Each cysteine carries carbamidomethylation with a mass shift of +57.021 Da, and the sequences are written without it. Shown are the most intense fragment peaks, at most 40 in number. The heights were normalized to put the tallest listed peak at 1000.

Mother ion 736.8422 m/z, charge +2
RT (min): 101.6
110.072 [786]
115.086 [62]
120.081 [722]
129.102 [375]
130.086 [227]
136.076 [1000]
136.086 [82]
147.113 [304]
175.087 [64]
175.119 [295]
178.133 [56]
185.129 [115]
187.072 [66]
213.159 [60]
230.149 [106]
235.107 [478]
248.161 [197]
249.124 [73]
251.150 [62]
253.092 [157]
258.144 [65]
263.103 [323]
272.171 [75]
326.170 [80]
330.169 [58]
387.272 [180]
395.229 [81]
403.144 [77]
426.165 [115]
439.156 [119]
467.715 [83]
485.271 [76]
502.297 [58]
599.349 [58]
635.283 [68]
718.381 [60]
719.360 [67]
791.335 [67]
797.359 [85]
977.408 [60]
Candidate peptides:
  DFYLHDADTFTK (firm, 99%)
PTMs: none; Error: +5.4 ppm; Explained intensity: 78%; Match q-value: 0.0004; Stretches of unproven order: D1-F2, A7-D8
Annotation: 110.072 -> imm H, 120.081 -> imm F, 129.102 -> y1-H2O, 130.086 -> y1-NH3, 136.076 -> imm Y, 147.113 -> y1, 187.072 -> internal DA, 230.149 -> y2-H2O, 235.107 -> a2, 248.161 -> y2, 249.124 -> internal TF, 251.150 -> internal LH, 253.092 -> internal HD, 263.103 -> b2, 395.229 -> y3, 403.144 -> internal DADT, 426.165 -> b3, 439.156 -> internal HDAD, 467.715 -> y8^2, 791.335 -> b6, 797.359 -> y7, 977.408 -> b8

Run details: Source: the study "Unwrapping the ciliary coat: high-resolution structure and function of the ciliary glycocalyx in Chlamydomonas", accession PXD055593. Sample organism: Chlamydomonas reinhardtii. Recorded for this sample: strain: M32; genotype: wild type; material: isolated cilia. Digestion protease: trypsin. The instrument was Q Exactive HF, and the fragmentation method was HCD.